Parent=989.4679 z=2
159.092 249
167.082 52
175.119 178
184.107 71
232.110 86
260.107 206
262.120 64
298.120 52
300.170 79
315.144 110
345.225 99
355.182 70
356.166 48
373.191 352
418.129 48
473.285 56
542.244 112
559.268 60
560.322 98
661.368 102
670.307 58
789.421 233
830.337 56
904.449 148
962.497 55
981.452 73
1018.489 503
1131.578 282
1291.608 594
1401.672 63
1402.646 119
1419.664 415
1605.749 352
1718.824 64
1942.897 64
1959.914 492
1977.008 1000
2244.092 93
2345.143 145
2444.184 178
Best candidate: QMLWQC[Carbamidomethyl]INDQTSQAVR
Estimated probability: 99%
Close rivals: -
PTMs: carbamidomethylation on C6; Elemental formula: C82H132N26O27S2; Theoretical neutral mass: 1976.9197 Da; Source protein: Importin-5 (NEMVEDRAFT_v1g235624, A7SKV7); Protein's organism: Nematostella vectensis; Observed mass: 1976.921 Da; Residues whose order the peaks leave open: Q1-M2, A14-V15
Ion assignments: 159.092 = immonium W | 175.119 = y1 | 232.110 = a2 | 260.107 = b2 | 300.170 = internal LW | 315.144 = internal WQ | 345.225 = y3 | 355.182 = b3-H2O | 356.166 = b3-NH3 | 373.191 = b3 | 473.285 = y4 | 542.244 = b4-NH3 | 559.268 = b4 | 560.322 = y5 | 661.368 = y6 | 670.307 = b5-NH3 | 789.421 = y7 | 830.337 = b6-NH3 | 904.449 = y8 | 1018.489 = y9 | 1131.578 = y10 | 1291.608 = y11 | 1402.646 = y12-NH3 | 1419.664 = y12 | 1605.749 = y13 | 1718.824 = y14

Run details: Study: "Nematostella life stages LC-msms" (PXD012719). The material is from Nematostella vectensis. For digestion, trypsin was used. MS instrument: Q Exactive. Fragment m/z values are singly charged equivalents where a charge could be assigned, and as recorded otherwise.